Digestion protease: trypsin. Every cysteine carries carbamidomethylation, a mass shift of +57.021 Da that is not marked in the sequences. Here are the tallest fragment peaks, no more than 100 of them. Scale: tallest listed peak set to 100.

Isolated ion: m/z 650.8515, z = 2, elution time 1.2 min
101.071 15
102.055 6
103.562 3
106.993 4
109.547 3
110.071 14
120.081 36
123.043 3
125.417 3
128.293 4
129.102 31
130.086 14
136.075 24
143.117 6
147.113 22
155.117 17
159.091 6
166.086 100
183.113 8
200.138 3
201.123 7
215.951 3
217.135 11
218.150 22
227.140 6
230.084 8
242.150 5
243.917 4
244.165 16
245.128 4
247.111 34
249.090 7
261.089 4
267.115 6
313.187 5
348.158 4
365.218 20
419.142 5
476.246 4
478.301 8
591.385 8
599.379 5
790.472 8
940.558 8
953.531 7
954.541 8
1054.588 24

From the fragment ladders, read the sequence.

The precursor's neutral mass is 1299.688 Da, given m/z 650.8515 and charge 2+.

From the C-terminus, the y series, with water plus one proton (19.018) as its origin:
y1 147.113: +128.095 = K
y2 218.150: +71.037 = A
y3 365.218: +147.068 = F
y4 478.301: +113.083 = L/I
y5 591.385: +113.084 = L/I
y7 790.472: +199.087 = a gap, perhaps A + Q
y8 953.531: +163.059 = Y
y9 1054.588: +101.057 = T
Final y -> MH+: 246.11 = a gap, perhaps M(+15.99) + V

We read the b series from the N-terminus, starting from a proton (1.007):
b2 247.111: +246.104 = a gap, perhaps M(+15.99) + V
b3 348.158: +101.047 = T

These steps get as far as {246.104}TY{199.087}LLFAK, leaving the gaps open. Any L could be I.

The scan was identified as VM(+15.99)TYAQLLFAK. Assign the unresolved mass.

Gap 246.104 -> VM(+15.99) (246.104)
Gap 199.087 -> AQ (199.096)
Its calculated mass is 1299.690 Da, and the precursor gives 1299.688.

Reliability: almost certain
What each peak is:
* 147.113 = y1
* 218.150 = y2
* 365.218 = y3
* 478.301 = y4
* 591.385 = y5
* 790.472 = y7
* 953.531 = y8
* 1054.588 = y9
* 247.111 = b2
* 348.158 = b3
* 129.102 = y1-H2O
* 130.086 = y1-NH3
* 200.138 = y2-H2O
* 201.123 = y2-NH3
* 183.113 = b2-CH4SO
* 242.150 = int. QL
* 249.090 = int. M(+15.99)T
* 313.187 = int. AQL
* 476.246 = int. YAQL
* 101.071 = immonium Q
* 120.081 = immonium F
* 136.075 = immonium Y
* 954.541 = y8 13C